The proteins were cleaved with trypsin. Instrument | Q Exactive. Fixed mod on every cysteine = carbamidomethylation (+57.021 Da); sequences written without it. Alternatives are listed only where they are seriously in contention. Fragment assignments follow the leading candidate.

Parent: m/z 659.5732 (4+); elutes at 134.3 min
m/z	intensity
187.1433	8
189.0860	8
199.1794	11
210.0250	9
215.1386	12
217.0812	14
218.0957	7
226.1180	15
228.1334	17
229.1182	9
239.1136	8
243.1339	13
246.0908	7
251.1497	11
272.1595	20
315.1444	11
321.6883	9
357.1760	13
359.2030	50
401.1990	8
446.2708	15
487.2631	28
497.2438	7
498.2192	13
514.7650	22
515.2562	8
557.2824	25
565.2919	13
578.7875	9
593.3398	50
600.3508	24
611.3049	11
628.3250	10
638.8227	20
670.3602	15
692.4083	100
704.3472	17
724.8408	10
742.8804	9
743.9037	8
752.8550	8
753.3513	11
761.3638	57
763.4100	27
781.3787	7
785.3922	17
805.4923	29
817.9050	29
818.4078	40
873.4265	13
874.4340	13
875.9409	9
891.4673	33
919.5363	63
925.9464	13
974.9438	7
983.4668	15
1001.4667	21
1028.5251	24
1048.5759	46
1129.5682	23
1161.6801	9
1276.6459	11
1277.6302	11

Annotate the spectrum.
359.2030 (y3 +PSR); 487.2631 (y4 +Q); 600.3508 (y5 +L); 763.4100 (y6 +Y); 891.4673 (y7 +Q); 1028.5251 (y8 +H); 514.7650 (y8^2); 1129.5682 (y9 +T); 565.2919 (y9^2); 1276.6459 (y10 +F); 638.8227 (y10^2); 704.3472 (y11^2 +M); 761.3638 (y12^2 +N); 817.9050 (y13^2 +L); 925.9464 (y15^2 +SE); 983.4668 (y16^2 +D); 557.2824 (b5); 670.3602 (b6 +L); 785.3922 (b7 +D); 1001.4667 (b9 +SE); 874.4340 (y7-17); 752.8550 (y12-17^2); 873.4265 (y14-18^2); 974.9438 (y16-17^2); 226.1180 (b2-17); 189.0860 (internal SE-28); 215.1386 (internal EL-28); 217.0812 (internal SE); 218.0957 (internal NM-28); 228.1334 (internal LN); 229.1182 (internal LD); 239.1136 (internal TH); 243.1339 (internal EL); 246.0908 (internal NM); 315.1444 (internal AGW); 357.1760 (internal ELN); 753.3513 (y12-17^2 isotope); 818.4078 (y13^2 isotope)

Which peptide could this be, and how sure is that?
1) NKAGWLDSELNMFTHQYLQPSR (confidence 99%)

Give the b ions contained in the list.
b5, b6, b7 and b9.

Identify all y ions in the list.
y3, y4, y5, y6, y7, y8, y9, y10, y11, y12, y13, y15 and y16.

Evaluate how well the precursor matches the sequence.
Calc. m/z 659.5735, error -0.5 ppm.

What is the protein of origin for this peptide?
Mitofusin-2 (MFN2, O95140, Homo sapiens), residues 736 to 757; it is shared, with other genes numbering 1.